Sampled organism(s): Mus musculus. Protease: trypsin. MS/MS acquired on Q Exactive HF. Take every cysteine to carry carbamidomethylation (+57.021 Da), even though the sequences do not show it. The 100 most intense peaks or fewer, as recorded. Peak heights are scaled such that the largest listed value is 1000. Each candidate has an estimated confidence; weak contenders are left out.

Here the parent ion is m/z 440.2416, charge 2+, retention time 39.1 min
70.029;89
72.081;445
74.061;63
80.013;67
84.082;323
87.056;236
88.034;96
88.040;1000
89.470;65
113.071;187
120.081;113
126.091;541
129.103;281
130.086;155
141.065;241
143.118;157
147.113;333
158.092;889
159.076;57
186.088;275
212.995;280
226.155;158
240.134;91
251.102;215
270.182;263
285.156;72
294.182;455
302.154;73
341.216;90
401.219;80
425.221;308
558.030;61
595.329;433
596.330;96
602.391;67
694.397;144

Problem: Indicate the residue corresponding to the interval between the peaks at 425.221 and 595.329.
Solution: The step is 170.108; lysine (K) with acetylation has residue mass 170.106 and matches it.

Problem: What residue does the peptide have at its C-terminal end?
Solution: It is lysine (K).

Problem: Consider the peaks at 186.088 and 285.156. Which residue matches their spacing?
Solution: A residue mass of 99.068, that of valine (V), matches the observed gap of 99.068.

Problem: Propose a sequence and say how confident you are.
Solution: NAVK[+42.0106]MFK - 0.99

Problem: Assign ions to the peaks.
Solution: 158.092 [a2], 126.091 [K(ac)-NH3 immonium], 294.182 [y2], 72.081 [V immonium], 595.329 [y4], 147.113 [y1], 84.082 [K-NH3 immonium], 425.221 [y3], 129.103 [y1-H2O], 186.088 [b2], 270.182 [int(VK[+42.0106])], 87.056 [a1], 143.118 [K(ac) immonium], 130.086 [y1-NH3], 694.397 [y5], 120.081 [F immonium], 596.330 [y4 13C], 341.216 [int(AVK[+42.0106])], 401.219 [int(VK[+42.0106]M)], 302.154 [int(K[+42.0106]M)], 285.156 [b3]

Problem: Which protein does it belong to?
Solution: Glycerol-3-phosphate acyltransferase 1, mitochondrial (Gpam, Q61586), residues 780 to 786.

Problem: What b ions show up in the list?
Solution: b2 and b3.